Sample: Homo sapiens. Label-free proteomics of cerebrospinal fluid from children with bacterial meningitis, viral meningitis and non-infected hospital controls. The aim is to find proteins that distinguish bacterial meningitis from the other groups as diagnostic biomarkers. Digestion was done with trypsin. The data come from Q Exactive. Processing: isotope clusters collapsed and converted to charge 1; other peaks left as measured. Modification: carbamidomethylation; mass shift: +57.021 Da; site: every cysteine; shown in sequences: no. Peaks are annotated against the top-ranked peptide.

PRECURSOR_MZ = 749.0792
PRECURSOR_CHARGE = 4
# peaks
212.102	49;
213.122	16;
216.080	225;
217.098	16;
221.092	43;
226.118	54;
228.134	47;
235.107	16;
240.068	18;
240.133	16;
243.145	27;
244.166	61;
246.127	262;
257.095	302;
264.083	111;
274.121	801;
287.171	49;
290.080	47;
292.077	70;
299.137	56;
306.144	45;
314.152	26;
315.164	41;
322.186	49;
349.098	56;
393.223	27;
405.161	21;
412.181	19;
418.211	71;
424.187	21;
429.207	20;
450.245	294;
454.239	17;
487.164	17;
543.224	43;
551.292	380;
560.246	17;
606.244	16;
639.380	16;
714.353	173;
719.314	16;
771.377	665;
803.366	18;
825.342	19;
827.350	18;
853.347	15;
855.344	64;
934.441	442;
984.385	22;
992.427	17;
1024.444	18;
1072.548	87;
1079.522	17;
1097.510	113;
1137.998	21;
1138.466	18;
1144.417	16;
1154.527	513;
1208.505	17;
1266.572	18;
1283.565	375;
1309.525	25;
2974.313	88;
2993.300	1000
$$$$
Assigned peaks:
322.19  y2
393.22  y3
450.25  y4
551.29  y5
714.35  y6
771.38  y7
934.44  y8
1097.51  y9
1154.53  y10
1283.57  y11
1138.00  y19^2
1266.57  y22^2
274.12  b2
405.16  b3
606.24  b6
719.31  b7
246.13  a2
2993.30  precursor
212.10  int(PN)
221.09  int(GY)
228.13  int(LN)
243.15  int(NK)
264.08  int(CM-CO)
292.08  int(CM)
315.16  int(KEG)
349.10  int(CMG)
429.21  int(NKEG)
454.24  int(PNNK)
Peptide: LCMGSGLNLCEPNNKEGYYGYTGAFR, carrying a sodium ion in place of a proton (+21.982 Da) at an undetermined site (prob. 90%)
Protein match: Serotransferrin (TF, P02787) | Protein's organism: Homo sapiens